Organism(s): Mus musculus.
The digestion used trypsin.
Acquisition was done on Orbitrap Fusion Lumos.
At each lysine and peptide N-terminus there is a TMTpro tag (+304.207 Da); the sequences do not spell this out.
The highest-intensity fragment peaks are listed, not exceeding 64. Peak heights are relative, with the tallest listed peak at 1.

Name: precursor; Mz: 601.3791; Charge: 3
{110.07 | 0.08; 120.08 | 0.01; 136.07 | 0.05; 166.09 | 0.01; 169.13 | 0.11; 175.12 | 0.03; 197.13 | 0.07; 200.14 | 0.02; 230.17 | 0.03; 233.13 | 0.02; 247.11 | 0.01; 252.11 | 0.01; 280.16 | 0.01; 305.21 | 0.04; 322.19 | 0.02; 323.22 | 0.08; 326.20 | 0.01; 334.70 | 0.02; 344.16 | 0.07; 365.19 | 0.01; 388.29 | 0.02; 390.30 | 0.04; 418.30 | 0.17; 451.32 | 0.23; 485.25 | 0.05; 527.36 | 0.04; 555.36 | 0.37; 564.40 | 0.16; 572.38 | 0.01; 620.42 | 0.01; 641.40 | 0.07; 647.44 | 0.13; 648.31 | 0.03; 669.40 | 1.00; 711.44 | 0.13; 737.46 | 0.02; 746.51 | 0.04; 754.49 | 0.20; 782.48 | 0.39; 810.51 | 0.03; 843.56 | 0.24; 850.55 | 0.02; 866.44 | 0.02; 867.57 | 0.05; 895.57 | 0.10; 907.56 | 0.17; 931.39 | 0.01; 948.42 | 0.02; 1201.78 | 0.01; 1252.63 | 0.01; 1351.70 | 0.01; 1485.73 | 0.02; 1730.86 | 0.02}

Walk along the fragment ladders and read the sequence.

Precursor at m/z 601.3791 and 3+, hence neutral mass 1801.115 Da.

y series, C-terminal residue first, counted from water plus a proton (19.018):
y1 451.32: +432.30 = K(+304.21)
y2 564.40: +113.08 = L/I
y3 711.44: +147.04 = M(+15.99)
y4 810.51: +99.07 = V
y5 907.56: +97.05 = P
From: last y ion; to: whole peptide (MH+); difference: 894.56 = a gap, left open

b series (read from the N-terminus; start 1.007, a proton):
b1 418.30: +417.29 = L/I with the terminal +304.21
b2 555.36: +137.06 = H
b3 669.40: +114.04 = N
b4 782.48: +113.08 = L/I
b5 895.57: +113.09 = L/I

The sequence assigned to this spectrum is IHNLIPVM[Oxidation]LK, and its computed mass is 1801.114 Da. Note that the steps do not separate L from I.

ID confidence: near certain, 99%
Annotated peaks: 110.07 is imm. H, 169.13 is internal PV-CO, 197.13 is internal PV, 247.11 is internal VM[Oxidation], 252.11 is internal HN, 305.21 is tag ion, 326.20 is b3-H2O^2, 344.16 is internal PVM[Oxidation], 365.19 is internal HNL, 390.30 is a1, 418.30 is b1, 451.32 is y1, 527.36 is a2, 555.36 is b2, 564.40 is y2, 641.40 is a3, 647.44 is y3-CH4SO, 669.40 is b3, 711.44 is y3, 746.51 is y4-CH4SO, 754.49 is a4, 782.48 is b4, 810.51 is y4, 843.56 is y5-CH4SO, 867.57 is a5, 895.57 is b5, 907.56 is y5